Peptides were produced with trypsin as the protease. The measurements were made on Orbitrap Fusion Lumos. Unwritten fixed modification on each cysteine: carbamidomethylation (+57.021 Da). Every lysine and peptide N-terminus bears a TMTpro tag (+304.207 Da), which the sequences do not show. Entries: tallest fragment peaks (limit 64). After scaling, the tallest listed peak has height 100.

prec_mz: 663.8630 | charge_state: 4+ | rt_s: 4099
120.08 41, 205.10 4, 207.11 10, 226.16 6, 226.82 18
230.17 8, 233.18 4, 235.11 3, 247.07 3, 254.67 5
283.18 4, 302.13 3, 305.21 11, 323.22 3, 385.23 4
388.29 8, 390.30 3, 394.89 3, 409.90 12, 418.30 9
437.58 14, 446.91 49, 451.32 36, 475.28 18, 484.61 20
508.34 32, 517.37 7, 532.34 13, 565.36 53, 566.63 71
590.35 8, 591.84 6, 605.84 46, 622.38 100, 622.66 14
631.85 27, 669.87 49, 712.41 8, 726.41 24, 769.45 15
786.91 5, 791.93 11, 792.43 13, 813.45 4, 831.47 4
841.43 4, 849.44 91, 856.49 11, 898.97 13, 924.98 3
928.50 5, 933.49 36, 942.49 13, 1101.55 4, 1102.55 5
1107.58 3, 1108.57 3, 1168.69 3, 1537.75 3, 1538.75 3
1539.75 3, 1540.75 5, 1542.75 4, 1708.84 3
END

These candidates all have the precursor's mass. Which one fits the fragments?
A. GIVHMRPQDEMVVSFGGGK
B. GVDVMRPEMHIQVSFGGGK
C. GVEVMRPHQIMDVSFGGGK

C, sequence GVEVMRPHQIMDVSFGGGK.

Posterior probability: 99%
Fragment matches: 120.08 = F immonium | 205.10 = internal-FG | 207.11 = internal-SF-CO | 226.16 = y1++ | 235.11 = internal-SF | 247.07 = internal-MD | 254.67 = y2++ | 283.18 = y3++ | 302.13 = internal-DVS | 305.21 = intact tag | 385.23 = y5++ | 446.91 = b9+++ | 451.32 = y1 | 484.61 = b10+++ | 508.34 = y2 | 565.36 = y3 | 566.63 = b12+++ | 590.35 = b3 | 605.84 = b8++ | 622.38 = y4 | 669.87 = b9++ | 726.41 = b10++ | 769.45 = y5 | 791.93 = b11++ | 792.43 = b11++ iso1 | 849.44 = b12++ | 856.49 = y6 | 898.97 = b13++ | 933.49 = b14-H2O++ | 942.49 = b14++